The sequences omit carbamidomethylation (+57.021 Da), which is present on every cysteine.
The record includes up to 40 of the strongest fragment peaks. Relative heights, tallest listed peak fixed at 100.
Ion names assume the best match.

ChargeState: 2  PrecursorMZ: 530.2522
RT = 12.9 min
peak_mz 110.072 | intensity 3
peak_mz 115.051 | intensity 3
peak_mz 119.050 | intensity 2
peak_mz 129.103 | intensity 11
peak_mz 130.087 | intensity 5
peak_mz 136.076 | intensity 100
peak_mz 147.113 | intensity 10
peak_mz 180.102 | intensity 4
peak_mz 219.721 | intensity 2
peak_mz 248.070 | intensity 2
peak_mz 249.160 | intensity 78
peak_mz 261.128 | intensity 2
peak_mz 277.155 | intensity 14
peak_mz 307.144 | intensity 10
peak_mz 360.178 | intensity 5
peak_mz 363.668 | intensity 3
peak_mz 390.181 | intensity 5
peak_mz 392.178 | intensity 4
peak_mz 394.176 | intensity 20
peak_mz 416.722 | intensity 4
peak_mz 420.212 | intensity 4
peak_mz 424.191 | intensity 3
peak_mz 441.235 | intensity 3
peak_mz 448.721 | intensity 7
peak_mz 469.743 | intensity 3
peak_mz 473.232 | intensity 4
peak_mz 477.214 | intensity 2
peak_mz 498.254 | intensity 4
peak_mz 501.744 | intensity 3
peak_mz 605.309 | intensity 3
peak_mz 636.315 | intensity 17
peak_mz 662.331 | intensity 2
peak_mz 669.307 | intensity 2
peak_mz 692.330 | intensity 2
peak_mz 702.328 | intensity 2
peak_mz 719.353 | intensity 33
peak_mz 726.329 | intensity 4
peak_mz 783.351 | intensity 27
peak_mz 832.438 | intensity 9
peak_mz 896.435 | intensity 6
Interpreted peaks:
* 147.113 = y(1) +K
* 307.144 = y(2) +C
* 394.176 = y(3) +S
* 636.315 = y(4) +K(+114.04)
* 783.351 = y(5) +M(+15.99)
* 392.178 = y(5)^2
* 896.435 = y(6) +L
* 448.721 = y(6)^2
* 277.155 = b(2) +YL
* 424.191 = b(3) +M(+15.99)
* 129.103 = y(1)-18
* 130.087 = y(1)-17
* 719.353 = y(5)-64
* 360.178 = y(5)-64^2
* 832.438 = y(6)-64
* 416.722 = y(6)-64^2
* 249.160 = a(2)
* 498.254 = prec-64^2
* 248.070 = internal SC
* 261.128 = internal LM(+15.99)
* 390.181 = internal M(+15.99)K(+114.04)
* 477.214 = internal M(+15.99)K(+114.04)S
* 136.076 = imm Y
Top candidate: YLM(+15.99)K(+114.04)SCK
Estimated probability: 99%
PTMs: oxidation on M3 and a diglycine remnant of ubiquitin on K4
Molecular formula: C44H74N12O14S2
Mass error: +0.9 ppm
Measured neutral mass: 1058.490 Da
Order not fixed by the main ion series: none

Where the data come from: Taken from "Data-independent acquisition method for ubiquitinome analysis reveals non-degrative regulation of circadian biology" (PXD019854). Sampled organism(s): Homo sapiens. Experimental condition: strain: U2OS; material: cells; treatment: MG132 (proteasome inhibitor); dose: 10 µM; time: 4 h; medium: DMEM with 10% fetal bovine serum; extract: diGly (K-ε-GG) antibody enrichment; fraction: pool P2. Digestion protease: trypsin. MS/MS on Q Exactive, fragmentation by HCD.